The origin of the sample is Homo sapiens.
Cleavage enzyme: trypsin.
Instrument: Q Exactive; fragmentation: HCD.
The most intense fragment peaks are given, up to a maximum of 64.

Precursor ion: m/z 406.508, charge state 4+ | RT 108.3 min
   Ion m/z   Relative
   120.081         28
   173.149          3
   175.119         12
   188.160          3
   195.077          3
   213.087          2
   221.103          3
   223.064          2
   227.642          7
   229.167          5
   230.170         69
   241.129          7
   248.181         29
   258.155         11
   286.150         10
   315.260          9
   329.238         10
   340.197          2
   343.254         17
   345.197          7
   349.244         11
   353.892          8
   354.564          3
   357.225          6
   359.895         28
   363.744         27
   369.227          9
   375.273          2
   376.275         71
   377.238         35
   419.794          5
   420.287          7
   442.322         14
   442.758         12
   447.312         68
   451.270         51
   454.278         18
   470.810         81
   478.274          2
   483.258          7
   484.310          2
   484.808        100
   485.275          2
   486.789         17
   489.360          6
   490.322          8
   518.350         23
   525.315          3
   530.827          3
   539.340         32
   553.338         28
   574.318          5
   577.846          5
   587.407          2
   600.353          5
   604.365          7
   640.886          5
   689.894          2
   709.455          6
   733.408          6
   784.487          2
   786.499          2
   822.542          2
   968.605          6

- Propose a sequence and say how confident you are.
  (tmt)-LVQRLEHAAK(tmt) (confidence 99%)

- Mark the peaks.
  [(230.170, "whole tag"), (315.260, "a(1)"), (343.254, "b(1)"), (363.744, "b(4)++"), (369.227, "b(7)+++"), (376.275, "y(1)"), (420.287, "b(5)++"), (442.322, "b(2)"), (447.312, "y(2)"), (484.808, "b(6)++"), (518.350, "y(3)"), (553.338, "b(7)++"), (640.886, "y(9)++"), (709.455, "b(4)-NH3"), (822.542, "b(5)-NH3"), (968.605, "b(6)")]

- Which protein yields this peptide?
  Talin-1 (TLN1, Q9Y490), residues 913 to 922.

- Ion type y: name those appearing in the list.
  y1, y2, y3 and y9.